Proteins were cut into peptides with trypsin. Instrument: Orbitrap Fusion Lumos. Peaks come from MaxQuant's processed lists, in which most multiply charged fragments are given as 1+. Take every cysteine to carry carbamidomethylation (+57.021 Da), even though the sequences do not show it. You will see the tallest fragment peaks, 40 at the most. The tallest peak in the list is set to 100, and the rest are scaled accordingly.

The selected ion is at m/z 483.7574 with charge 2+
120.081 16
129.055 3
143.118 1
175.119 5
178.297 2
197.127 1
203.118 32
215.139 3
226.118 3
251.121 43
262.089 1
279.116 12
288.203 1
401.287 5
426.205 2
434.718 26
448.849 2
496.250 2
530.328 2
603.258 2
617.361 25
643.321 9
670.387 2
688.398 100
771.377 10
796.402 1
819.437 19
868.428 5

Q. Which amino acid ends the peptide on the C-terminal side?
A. R = arginine.

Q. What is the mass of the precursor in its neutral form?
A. 965.500 Da, obtained as 2 × (m/z − 1.00728).

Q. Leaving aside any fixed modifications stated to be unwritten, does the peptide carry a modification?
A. No, nothing to report.

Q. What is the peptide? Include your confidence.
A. FMASEIIR
Confidence: 0.99

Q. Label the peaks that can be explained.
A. 175.119 y1, 288.203 y2, 401.287 y3, 530.328 y4, 617.361 y5, 688.398 y6, 819.437 y7, 279.116 b2, 670.387 y6-18, 251.121 a2, 120.081 imm. F

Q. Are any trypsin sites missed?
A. There are none.

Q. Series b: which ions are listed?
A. b2.

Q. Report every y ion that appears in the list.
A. y1, y2, y3, y4, y5, y6 and y7.

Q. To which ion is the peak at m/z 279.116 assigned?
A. Identity of m/z 279.116: b2 - the first 2 residues (FM), charge 1+.